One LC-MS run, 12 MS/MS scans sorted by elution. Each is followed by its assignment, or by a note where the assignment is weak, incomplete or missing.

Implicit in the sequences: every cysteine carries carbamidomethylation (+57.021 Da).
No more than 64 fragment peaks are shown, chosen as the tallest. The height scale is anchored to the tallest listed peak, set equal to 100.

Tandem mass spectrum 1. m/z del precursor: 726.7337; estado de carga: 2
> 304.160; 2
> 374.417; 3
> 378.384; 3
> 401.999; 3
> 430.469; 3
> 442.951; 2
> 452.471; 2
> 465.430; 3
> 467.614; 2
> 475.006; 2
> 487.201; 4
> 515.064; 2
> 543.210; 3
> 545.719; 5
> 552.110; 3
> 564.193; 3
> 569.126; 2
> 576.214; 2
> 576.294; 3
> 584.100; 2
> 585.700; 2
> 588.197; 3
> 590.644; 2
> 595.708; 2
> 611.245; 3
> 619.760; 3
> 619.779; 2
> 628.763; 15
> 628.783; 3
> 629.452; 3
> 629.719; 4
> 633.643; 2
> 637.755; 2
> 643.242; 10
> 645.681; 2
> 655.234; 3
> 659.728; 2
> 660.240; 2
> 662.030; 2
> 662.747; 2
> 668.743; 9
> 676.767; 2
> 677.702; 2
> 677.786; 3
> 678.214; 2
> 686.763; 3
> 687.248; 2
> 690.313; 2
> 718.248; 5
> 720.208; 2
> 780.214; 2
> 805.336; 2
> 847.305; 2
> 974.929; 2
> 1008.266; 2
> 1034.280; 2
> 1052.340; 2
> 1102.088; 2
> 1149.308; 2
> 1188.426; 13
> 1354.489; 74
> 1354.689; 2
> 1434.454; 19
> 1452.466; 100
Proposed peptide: S(ph)PSS(ph)EDDRDER (50%) / S(ph)PS(ph)SEDDRDER (35%)
Peak labels for the first candidate:
304.160	y2
690.313	y5
805.336	y6
1034.280	b8
1149.308	b9
545.719	y9-H3PO4++
585.700	y9-H2O++
1452.466	precursor

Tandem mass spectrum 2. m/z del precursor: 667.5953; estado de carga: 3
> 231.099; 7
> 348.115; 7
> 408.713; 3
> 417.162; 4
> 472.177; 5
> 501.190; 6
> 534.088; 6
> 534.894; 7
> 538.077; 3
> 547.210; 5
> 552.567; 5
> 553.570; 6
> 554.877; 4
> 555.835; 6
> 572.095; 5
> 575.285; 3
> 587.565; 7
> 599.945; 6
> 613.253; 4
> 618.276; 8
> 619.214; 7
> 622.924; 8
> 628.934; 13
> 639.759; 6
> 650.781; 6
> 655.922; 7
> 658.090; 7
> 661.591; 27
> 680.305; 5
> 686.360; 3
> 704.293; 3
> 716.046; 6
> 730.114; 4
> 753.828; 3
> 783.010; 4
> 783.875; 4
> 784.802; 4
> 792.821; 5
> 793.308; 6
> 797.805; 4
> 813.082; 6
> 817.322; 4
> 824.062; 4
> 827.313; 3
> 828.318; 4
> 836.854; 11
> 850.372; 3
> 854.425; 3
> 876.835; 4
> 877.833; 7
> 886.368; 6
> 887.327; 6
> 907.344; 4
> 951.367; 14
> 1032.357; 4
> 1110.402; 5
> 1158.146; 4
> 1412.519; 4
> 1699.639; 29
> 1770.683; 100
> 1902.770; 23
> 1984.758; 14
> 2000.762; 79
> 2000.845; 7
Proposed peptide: TEADEDRGQGDS(ph)SEEAPK (55%) / TEADEDRGQGDSS(ph)EEAPK (35%)
Peak labels for the first candidate:
827.313	y7
792.821	y14++
1699.639	y15
1770.683	y16
231.099	b2
417.162	b4
817.322	b7
1110.402	y10-NH3
836.854	y16-H3PO4++
876.835	y16-H2O++
661.591	precursor-H2O+++
2000.762	precursor

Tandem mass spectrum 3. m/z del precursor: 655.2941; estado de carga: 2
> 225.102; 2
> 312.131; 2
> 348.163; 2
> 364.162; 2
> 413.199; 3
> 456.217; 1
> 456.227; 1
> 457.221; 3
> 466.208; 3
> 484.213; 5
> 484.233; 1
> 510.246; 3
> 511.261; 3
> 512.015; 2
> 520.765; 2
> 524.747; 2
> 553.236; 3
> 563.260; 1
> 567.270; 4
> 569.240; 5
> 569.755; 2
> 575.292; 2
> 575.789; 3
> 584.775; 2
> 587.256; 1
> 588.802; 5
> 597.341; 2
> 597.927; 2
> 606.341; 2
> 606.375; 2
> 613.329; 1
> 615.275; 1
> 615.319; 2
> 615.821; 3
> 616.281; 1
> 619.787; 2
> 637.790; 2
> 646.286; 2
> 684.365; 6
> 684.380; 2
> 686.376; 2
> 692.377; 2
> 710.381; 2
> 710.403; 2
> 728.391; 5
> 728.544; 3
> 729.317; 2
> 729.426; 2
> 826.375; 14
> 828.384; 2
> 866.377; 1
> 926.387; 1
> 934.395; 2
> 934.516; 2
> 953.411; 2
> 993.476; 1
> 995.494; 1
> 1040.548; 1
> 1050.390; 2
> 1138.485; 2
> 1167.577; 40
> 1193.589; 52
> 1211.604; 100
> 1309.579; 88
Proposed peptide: ATSSHPNS(ph)TSLK (40%) / ATSSHPNSTS(ph)LK (30%) / ATSSHPNST(ph)SLK (15%)
Peak labels for the first candidate:
615.275	y5
729.317	y6
826.375	y7
569.240	y10++
619.787	y11++
484.213	b5
348.163	b7++
1050.390	b10
728.391	y7-H3PO4
466.208	b5-H2O
563.260	b6-H2O
456.217	a5
646.286	precursor-H2O++
1309.579	precursor

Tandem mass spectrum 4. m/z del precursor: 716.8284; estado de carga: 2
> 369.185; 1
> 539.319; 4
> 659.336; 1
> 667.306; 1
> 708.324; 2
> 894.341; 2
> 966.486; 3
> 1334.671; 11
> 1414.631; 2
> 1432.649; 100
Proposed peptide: KGNS(ph)PNSEPPTPK (90%)
Peak labels:
539.319	y5
966.486	y9
894.341	b8
369.185	b4-H3PO4
667.306	b7-H3PO4
708.324	precursor-NH3++
1432.649	precursor

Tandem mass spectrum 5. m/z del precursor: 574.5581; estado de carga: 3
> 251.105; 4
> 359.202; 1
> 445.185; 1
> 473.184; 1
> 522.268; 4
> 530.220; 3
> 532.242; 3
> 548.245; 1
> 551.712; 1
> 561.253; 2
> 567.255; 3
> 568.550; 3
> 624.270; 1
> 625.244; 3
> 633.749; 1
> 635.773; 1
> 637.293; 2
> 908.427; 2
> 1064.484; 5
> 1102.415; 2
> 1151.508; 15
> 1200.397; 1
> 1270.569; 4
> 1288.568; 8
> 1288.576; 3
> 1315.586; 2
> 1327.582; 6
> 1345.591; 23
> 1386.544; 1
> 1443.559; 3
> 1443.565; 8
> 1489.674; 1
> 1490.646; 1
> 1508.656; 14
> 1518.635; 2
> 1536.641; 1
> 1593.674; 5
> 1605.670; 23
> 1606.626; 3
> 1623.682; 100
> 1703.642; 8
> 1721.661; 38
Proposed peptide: DYGHSSS(ph)RDDYPSR (35%) / DYGHS(ph)SSRDDYPSR (30%) / DYGHSS(ph)SRDDYPSR (30%)
Peak labels for the first candidate:
359.202	y3
522.268	y4
637.293	y5
908.427	y7
625.244	y10++
1386.544	y11
1443.565	y12
1606.626	y13
473.184	b4
1200.397	b10
1064.484	y9-H3PO4
1151.508	y10-H3PO4
1288.568	y11-H3PO4
1345.591	y12-H3PO4
1508.656	y13-H3PO4
1102.415	b10-H3PO4
551.712	b10-H3PO4++
251.105	a2
445.185	a4
568.550	precursor-H2O+++
1721.661	precursor

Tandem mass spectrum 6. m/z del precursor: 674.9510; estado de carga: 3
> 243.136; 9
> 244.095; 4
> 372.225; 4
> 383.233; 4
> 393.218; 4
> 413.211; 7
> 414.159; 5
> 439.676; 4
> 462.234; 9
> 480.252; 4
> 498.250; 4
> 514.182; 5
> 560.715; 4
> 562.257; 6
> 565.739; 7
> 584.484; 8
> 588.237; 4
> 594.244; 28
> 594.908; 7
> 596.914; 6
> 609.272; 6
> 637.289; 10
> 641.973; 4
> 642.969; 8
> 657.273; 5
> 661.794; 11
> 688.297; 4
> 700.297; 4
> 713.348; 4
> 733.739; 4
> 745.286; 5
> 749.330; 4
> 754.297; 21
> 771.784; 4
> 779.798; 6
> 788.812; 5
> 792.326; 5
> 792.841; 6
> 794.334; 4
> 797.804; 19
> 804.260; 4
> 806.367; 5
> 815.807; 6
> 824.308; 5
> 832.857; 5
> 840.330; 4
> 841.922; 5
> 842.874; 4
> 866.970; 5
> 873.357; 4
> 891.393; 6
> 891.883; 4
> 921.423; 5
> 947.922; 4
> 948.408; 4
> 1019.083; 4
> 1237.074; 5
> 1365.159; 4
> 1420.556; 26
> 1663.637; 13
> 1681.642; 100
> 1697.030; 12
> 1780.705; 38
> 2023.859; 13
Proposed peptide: ELVSSSSSGSDSDS(ph)EVDKK (35%) / ELVSSSSSGSDS(ph)DSEVDKK (25%) / ELVSSSSSGS(ph)DSDSEVDKK (10%) / ELVSSSSS(ph)GSDSDSEVDKK (10%)
Peak labels for the first candidate:
1420.556	y13
754.297	y14++
797.804	y15++
1681.642	y16
1780.705	y17
594.244	y17+++
243.136	b2
921.423	b10
372.225	y3-H2O
661.794	y13-H3PO4++
745.286	y14-H2O++
788.812	y15-H2O++
1663.637	y16-H2O
792.326	y16-H3PO4++
498.250	b5-H2O

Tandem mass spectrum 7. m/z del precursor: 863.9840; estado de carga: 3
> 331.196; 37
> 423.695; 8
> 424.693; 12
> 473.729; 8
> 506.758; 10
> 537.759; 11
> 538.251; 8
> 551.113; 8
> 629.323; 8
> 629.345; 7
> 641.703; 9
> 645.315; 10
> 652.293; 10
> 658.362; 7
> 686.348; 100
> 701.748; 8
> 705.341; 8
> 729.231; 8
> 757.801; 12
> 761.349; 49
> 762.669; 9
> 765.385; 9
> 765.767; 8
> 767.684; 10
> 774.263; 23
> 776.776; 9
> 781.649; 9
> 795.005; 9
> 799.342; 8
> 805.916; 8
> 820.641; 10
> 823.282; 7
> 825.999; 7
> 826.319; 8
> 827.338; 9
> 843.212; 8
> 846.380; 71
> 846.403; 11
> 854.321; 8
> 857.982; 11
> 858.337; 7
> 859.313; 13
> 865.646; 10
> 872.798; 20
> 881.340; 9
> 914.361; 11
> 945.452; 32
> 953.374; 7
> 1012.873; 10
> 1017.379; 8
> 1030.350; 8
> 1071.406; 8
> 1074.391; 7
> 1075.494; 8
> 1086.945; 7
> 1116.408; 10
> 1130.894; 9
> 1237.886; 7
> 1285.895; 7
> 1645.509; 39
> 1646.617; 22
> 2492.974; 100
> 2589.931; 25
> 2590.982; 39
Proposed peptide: HT(ph)PNTSDNEGS(ph)DTEVCGPNSPSK (25%) / HTPNTS(ph)DNEGS(ph)DTEVCGPNSPSK (20%) / HT(ph)PNTS(ph)DNEGSDTEVCGPNSPSK (10%) / HTPNT(ph)SDNEGS(ph)DTEVCGPNSPSK (10%)
Peak labels for the first candidate:
331.196	y3
629.323	y6
686.348	y7
846.380	y8
423.695	y8++
945.452	y9
537.759	y10++
757.801	y14++
1645.509	b14
872.798	b15++
641.703	b11-H2O++
774.263	b14-H3PO4++
1646.617	b15-H3PO4
857.982	precursor-H2O+++

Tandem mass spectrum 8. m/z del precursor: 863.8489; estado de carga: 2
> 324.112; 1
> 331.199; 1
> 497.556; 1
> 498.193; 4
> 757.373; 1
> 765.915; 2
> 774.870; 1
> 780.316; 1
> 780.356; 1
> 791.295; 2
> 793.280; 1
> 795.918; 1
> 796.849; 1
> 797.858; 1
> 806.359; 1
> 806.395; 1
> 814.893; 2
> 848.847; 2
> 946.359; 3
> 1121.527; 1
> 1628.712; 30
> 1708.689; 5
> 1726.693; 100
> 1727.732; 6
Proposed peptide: FMEQSRS(ph)PSVS(ph)PSK (40%) / FMEQS(ph)RSPSVS(ph)PSK (15%)
Peak labels for the first candidate:
331.199	y3
498.193	y4
946.359	b7
1726.693	precursor

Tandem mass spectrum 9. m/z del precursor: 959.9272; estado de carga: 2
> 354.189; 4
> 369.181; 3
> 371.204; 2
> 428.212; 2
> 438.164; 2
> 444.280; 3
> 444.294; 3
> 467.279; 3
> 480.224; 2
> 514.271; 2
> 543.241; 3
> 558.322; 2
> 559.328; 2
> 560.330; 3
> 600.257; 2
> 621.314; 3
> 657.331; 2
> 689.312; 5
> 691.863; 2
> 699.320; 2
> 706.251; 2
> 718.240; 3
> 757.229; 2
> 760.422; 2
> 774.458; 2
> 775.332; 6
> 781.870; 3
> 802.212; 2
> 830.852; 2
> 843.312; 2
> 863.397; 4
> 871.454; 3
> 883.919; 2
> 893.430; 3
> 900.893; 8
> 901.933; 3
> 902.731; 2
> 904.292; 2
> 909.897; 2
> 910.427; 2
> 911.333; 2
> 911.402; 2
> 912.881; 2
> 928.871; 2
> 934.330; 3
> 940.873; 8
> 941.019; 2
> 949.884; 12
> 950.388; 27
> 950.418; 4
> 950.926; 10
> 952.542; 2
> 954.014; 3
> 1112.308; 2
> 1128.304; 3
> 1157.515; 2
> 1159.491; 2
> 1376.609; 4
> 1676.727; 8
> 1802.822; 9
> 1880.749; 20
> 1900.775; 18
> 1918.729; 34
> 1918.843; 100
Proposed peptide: ELQGDGPPSS(ph)PTNDPTVK (60%) / ELQGDGPPS(ph)SPTNDPTVK (30%)
Peak labels for the first candidate:
444.280	y4
871.454	y8
1376.609	y13
1676.727	y16
428.212	b4
543.241	b5
600.257	b6
863.397	b9-H2O
950.418	b10-H3PO4
950.926	precursor-H2O++
1918.843	precursor

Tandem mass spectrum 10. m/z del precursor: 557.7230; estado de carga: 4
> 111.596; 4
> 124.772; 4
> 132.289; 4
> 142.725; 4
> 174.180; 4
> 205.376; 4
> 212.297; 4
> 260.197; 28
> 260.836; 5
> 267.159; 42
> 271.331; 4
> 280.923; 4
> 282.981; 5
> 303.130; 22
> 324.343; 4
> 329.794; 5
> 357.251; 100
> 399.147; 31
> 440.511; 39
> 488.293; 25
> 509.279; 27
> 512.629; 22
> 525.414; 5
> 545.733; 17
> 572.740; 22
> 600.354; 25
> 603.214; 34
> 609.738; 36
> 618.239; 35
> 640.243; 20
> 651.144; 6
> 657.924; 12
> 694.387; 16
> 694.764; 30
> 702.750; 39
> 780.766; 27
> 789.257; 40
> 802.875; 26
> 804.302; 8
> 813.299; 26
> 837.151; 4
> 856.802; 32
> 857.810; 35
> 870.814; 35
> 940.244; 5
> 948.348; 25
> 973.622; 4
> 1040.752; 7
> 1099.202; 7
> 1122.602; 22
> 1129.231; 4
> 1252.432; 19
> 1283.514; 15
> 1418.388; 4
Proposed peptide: T(ph)HHCSEEKEDEDYMPIK (50%) / THHCS(ph)EEKEDEDYMPIK (25%) / THHCSEEKEDEDY(ph)MPIK (15%)
Peak labels for the first candidate:
260.197	y2
357.251	y3
488.293	y4
789.257	b12++
618.239	b10-H3PO4++
780.766	b12-NH3++

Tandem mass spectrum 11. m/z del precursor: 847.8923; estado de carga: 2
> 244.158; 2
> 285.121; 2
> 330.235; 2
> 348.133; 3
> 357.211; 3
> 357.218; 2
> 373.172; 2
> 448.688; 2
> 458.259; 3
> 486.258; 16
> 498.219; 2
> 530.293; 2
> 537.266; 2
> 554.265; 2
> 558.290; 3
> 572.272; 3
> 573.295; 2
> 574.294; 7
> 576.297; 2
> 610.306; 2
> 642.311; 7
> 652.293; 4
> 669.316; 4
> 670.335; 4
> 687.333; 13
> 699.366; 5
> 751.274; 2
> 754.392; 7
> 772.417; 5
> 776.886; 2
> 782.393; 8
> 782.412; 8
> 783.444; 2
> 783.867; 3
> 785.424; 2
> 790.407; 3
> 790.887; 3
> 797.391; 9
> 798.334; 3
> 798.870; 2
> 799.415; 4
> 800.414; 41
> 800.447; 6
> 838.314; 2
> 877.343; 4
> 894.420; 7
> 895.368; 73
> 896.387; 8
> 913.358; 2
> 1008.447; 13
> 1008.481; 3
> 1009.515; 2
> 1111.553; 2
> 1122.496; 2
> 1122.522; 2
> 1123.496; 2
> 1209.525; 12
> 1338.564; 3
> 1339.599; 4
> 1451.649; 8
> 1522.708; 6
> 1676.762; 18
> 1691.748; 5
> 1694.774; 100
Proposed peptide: TAALESNLPGS(ph)PNTSR (98%)
Peak labels:
574.294	y5
895.368	y8
1008.447	y9
1122.496	y10
1209.525	y11
1338.564	y12
1451.649	y13
1522.708	y14
357.211	b4
486.258	b5
573.295	b6
687.333	b7
800.414	b8
797.391	y8-H3PO4
877.343	y8-H2O
1111.553	y11-H3PO4
669.316	b7-H2O
782.412	b8-H2O
458.259	a5
772.417	a8
1694.774	precursor
1123.496	y10 isotope

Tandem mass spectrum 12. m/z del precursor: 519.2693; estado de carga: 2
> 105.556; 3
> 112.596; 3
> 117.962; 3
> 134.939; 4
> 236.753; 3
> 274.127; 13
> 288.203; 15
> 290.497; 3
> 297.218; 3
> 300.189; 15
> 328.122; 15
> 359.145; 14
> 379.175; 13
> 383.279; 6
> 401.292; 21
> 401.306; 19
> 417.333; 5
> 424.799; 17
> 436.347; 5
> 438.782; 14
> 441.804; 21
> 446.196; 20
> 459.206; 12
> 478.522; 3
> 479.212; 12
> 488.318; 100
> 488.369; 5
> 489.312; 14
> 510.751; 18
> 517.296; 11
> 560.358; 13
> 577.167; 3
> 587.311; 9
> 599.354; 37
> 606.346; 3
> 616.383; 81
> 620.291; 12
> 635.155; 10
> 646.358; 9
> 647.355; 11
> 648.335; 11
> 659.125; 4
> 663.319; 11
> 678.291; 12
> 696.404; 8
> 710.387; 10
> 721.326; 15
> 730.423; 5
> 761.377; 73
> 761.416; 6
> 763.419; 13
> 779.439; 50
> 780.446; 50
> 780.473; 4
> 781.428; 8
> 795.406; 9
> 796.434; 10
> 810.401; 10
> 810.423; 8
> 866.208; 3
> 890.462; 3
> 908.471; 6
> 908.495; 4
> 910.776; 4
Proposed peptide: EEYQSLIR (99%)
Peak labels:
288.203	y2
401.292	y3
488.318	y4
616.383	y5
779.439	y6
908.495	y7
383.279	y3-H2O
599.354	y5-NH3
761.416	y6-H2O
890.462	y7-H2O
510.751	precursor-NH3++
780.446	y6 isotope

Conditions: Taxonomy: Homo sapiens. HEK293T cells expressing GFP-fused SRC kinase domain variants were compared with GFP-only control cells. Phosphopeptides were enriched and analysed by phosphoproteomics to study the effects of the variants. Sample details: strain: HEK293T; material: cell lysate; extract: TiO2 phosphopeptide enrichment. The protein sample was treated with trypsin for digestion.